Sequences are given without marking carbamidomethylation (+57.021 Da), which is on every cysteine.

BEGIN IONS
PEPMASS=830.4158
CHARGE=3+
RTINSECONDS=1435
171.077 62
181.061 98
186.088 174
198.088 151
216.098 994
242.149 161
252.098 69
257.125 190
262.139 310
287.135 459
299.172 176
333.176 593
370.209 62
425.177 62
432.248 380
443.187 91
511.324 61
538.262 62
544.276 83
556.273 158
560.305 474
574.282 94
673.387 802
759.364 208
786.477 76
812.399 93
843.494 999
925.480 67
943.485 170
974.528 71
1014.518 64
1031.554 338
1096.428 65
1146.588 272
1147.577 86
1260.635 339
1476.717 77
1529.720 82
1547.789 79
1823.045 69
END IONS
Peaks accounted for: 262.139 [y2] | 333.176 [y3] | 432.248 [y4] | 560.305 [y5] | 673.387 [y6] | 786.477 [y7] | 843.494 [y8] | 974.528 [y9] | 1031.554 [y10] | 1146.588 [y11] | 1260.635 [y12] | 216.098 [b2] | 287.135 [b3] | 574.282 [b6] | 759.364 [b8] | 943.485 [b10] | 1014.518 [b11] | 1529.720 [y15-17] | 198.088 [b2-18] | 443.187 [b5-18] | 556.273 [b6-18] | 812.399 [b9-18] | 925.480 [b10-18] | 186.088 [int. GQ] | 242.149 [int. IQ] | 257.125 [int. GQA] | 299.172 [int. LGQ] | 370.209 [int. LGQA] | 1147.577 [y11+i]
Assignment: SQASSLGQAIANTNDGMGIIQVADK
Confidence: 0.99
PTMs: none; Calculated mass: 2488.2228 Da; Mass error: +1.1 ppm; Explained intensity: 91%; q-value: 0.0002; Protein match: Flagellin A (flaA, P0A0S1); Neutral mass: 2488.226 Da

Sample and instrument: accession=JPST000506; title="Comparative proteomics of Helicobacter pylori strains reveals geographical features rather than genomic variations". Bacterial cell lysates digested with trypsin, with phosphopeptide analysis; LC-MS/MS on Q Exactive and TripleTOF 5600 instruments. Sample conditions: organism: Helicobacter pylori. The sample was digested using trypsin.